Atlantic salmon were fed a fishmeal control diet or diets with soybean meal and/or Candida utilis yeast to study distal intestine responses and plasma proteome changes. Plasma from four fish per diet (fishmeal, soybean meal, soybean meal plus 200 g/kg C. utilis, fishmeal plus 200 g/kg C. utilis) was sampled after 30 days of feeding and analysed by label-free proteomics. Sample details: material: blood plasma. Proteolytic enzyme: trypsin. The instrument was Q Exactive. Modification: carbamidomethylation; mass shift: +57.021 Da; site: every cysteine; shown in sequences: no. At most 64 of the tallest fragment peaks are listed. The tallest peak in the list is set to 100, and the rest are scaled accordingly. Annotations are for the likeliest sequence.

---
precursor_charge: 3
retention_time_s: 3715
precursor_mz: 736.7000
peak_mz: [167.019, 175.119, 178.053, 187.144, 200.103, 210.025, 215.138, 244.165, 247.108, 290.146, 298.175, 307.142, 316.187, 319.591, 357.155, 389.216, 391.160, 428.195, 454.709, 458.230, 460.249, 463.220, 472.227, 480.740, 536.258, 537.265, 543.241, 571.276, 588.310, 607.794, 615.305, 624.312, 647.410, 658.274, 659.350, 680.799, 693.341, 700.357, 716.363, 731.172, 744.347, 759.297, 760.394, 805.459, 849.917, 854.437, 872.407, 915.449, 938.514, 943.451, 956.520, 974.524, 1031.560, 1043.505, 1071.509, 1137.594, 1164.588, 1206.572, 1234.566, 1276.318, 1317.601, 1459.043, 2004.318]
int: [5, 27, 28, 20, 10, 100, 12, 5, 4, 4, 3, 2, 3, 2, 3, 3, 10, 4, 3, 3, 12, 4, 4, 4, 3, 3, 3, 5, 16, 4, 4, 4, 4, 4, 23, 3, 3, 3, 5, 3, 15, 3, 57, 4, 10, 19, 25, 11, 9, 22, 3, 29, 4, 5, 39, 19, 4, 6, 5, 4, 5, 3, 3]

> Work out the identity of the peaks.
175.119 y1, 187.144 a2, 200.103 int(QA), 215.138 b2, 290.146 y2, 298.175 int(TLT-H2O), 316.187 int(TLT), 389.216 y3, 428.195 b7-NH3++, 460.249 y4, 463.220 b8-H2O++, 472.227 b8++, 536.258 b9++, 571.276 y5-NH3, 588.310 y5, 615.305 b5, 624.312 y11-H2O++, 659.350 y6, 744.347 b6, 760.394 y7, 872.407 b7, 915.449 a8, 943.451 b8, 956.520 y9-H2O, 974.524 y9, 1043.505 a9, 1071.509 b9, 1137.594 y10, 1206.572 a10, 1234.566 b10, 1317.601 b11-H2O

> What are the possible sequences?
TLDREEQAQYTLTAQAVDR
How sure: 99%

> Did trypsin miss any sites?
The count is 1, after R4.

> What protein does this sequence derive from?
Cadherin-11 (LOC106561988, A0A1S3KTK4), residues 119 to 137 (other genes whose proteins hold it: 1).

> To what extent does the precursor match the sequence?
theoretical_mz=736.7012; error=-1.7 ppm.